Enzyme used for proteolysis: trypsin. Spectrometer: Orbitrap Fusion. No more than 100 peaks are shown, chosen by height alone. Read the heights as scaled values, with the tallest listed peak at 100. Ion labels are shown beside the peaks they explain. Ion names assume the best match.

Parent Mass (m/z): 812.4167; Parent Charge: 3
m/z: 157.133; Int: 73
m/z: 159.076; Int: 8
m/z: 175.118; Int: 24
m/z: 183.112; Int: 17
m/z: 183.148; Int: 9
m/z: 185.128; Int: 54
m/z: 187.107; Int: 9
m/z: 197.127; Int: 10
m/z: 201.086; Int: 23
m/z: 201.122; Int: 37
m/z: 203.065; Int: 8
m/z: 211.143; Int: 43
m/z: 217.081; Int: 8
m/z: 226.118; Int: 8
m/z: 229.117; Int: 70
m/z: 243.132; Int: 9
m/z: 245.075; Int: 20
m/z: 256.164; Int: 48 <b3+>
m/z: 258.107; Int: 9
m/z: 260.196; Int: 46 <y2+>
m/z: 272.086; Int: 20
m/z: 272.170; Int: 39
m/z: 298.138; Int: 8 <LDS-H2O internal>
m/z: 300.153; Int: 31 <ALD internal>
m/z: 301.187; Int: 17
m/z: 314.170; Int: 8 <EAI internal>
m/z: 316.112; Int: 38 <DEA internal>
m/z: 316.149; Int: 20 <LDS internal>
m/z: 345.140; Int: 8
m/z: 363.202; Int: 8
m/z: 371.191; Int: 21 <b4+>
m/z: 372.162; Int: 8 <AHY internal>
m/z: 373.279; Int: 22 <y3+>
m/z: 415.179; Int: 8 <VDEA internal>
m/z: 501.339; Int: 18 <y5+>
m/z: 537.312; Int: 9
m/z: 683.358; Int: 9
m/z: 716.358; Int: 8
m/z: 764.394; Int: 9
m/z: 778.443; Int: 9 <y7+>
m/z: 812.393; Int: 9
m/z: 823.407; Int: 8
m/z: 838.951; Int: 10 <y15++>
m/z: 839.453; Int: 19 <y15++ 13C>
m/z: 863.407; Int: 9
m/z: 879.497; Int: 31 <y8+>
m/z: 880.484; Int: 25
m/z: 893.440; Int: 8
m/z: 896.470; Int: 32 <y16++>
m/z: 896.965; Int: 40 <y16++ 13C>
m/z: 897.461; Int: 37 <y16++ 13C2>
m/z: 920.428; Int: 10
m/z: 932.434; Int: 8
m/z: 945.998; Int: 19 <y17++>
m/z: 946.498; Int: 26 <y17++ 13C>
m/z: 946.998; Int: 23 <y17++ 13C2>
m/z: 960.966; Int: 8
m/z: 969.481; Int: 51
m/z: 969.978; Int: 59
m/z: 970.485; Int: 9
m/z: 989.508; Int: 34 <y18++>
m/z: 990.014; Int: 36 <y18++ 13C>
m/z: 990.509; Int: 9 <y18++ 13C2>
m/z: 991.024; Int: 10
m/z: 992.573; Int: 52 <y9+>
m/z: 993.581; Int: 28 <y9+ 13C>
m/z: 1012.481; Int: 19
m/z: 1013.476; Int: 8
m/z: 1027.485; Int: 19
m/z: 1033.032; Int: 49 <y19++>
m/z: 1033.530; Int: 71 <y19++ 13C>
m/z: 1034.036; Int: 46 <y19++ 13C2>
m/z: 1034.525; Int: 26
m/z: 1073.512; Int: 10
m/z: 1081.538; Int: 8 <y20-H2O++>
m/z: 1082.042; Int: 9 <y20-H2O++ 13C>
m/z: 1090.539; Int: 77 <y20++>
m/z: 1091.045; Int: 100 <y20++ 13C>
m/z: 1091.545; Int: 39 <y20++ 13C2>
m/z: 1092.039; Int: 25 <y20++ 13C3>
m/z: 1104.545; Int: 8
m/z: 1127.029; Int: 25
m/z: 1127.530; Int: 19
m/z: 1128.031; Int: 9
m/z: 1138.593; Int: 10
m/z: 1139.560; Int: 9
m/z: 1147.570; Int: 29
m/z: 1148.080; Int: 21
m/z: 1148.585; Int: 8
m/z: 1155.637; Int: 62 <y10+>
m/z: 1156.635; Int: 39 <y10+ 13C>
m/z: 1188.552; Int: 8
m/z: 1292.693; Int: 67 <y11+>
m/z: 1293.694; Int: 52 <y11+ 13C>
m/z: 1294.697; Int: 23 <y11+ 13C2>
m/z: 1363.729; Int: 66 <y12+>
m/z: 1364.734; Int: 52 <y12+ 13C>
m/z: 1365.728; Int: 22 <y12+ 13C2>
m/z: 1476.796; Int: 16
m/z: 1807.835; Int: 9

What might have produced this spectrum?
AALDSSVDEAIAHYLTNYGALLK (confidence 0.99)

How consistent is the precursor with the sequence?
The m/z should be 812.4199 in theory, so the error is -4.0 ppm.